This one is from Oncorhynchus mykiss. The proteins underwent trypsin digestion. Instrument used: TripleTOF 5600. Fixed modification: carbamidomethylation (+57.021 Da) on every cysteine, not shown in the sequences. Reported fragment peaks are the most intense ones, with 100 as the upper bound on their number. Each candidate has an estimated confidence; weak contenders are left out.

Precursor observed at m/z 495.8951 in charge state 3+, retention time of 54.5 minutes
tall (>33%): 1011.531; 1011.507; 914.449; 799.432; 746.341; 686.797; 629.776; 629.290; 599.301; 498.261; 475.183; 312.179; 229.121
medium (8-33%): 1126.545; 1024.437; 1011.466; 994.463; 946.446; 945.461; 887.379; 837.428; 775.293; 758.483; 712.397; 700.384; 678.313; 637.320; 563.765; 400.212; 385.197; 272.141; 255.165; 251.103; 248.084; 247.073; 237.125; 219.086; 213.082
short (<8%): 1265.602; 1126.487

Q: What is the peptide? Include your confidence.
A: LDMDPDSITWHR (99%)

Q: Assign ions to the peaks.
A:
| m/z | ion |
|---|---|
| 229.121 | b2 |
| 247.073 | DM internal |
| 312.179 | y2 |
| 400.212 | y6^2 |
| 475.183 | b4 |
| 498.261 | y3 |
| 563.765 | y9^2 |
| 599.301 | y4 |
| 629.290 | y10^2 |
| 686.797 | y11^2 |
| 712.397 | y5 |
| 799.432 | y6 |
| 887.379 | b8 |
| 914.449 | y7 |
| 994.463 | y8-17 |
| 1011.507 | y8 |
| 1126.545 | y9 |

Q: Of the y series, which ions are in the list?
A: y2, y3, y4, y5, y6, y7, y8, y9, y10 and y11.

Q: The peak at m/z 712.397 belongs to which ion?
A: The ion y5 accounts for m/z 712.397: the last 5 residues (ITWHR), charge 1+.

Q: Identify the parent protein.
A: C-1-tetrahydrofolate synthase, cytoplasmic (mthfd1b, A0A8C7SAD3), residues 535 to 546 (not unique: other genes encoding it, 1).

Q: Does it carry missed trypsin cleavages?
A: Missed sites: 0.